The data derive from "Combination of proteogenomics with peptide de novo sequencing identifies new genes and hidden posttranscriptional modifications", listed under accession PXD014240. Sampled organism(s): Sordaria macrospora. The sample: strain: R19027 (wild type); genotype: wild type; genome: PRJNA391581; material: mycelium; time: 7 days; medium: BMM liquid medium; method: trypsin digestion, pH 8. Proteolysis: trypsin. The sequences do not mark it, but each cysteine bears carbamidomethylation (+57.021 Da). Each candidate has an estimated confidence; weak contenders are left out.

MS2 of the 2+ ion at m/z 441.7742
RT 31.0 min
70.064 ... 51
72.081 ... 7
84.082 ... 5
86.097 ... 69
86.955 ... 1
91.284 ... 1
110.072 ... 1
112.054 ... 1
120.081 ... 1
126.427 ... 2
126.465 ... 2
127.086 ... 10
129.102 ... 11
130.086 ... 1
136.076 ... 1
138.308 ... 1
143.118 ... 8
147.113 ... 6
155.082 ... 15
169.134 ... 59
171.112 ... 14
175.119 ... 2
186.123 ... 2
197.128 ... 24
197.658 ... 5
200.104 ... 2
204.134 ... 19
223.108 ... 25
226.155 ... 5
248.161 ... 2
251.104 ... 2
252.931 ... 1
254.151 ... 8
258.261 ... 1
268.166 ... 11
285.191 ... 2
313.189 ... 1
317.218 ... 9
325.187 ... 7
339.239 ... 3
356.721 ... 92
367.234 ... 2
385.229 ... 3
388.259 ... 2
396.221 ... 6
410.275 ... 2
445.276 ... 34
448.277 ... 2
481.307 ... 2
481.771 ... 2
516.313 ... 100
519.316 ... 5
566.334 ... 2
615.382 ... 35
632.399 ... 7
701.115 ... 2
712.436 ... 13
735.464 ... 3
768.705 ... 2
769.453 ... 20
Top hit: LGPVAGALGK
Posterior probability: 99%
Molecular formula: C40H71N11O11; Calculated monoisotopic mass: 881.5335 Da; Mass error: +0.4 ppm; Backbone bonds with an ion: 9 of 9; Species: Sordaria macrospora; Order not fixed by the main ion series: none
Peak labels: y1 147.113 | y2 204.134 | y3 317.218 | y4 388.259 | y5 445.276 | y6 516.313 | y7 615.382 | y8 712.436 | y8(2+) 356.721 | y9 769.453 | y9(2+) 385.229 | b2 171.112 | b3 268.166 | b4 367.234 | b7 566.334 | y1-H2O 129.102 | y1-NH3 130.086 | y2-H2O 186.123 | a2 143.118 | a4 339.239 | int(GP-CO) 127.086 | int(GP) 155.082 | int(PV-CO) 169.134 | int(PV) 197.128 | int(AGA) 200.104 | int(GPV) 254.151 | int(AGAL) 313.189 | int(GPVA) 325.187 | int(PVAGA) 396.221 | immonium P 70.064 | immonium V 72.081 | immonium K-NH3 84.082 | immonium L/I 86.097